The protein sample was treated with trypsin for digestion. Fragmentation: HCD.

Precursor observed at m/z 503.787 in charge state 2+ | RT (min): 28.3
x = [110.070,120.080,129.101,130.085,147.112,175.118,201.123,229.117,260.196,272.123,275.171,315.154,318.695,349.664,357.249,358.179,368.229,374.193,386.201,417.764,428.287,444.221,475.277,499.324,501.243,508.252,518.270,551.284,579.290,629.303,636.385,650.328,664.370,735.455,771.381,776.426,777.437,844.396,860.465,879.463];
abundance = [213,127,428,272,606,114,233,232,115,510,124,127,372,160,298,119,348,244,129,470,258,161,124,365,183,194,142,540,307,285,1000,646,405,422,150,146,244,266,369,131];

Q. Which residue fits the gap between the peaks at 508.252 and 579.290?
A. Measured gap 71.038 versus residue mass 71.037: a match to alanine (A).

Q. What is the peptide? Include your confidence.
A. GDVVHAAPIK (almost certain)

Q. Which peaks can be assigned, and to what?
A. 147.112 y(1); 260.196 y(2); 357.249 y(3); 428.287 y(4); 499.324 y(5); 636.385 y(6); 318.695 y(6)²⁺; 735.455 y(7); 368.229 y(7)²⁺; 417.764 y(8)²⁺; 475.277 y(9)²⁺; 272.123 b(3); 508.252 b(5); 579.290 b(6); 650.328 b(7); 374.193 b(8)²⁺; 860.465 b(9); 129.101 y(1)-H2O; 130.085 y(1)-NH3; 110.070 H immonium
Further peaks fit a co-eluting peptide: ARTDGQSQIFEQK (3+), giving 275.171 y(2); 444.221 b(4); 501.243 b(5); 551.284 y(4); 629.303 b(6); 664.370 y(5); 844.396 b(8); 879.463 y(7)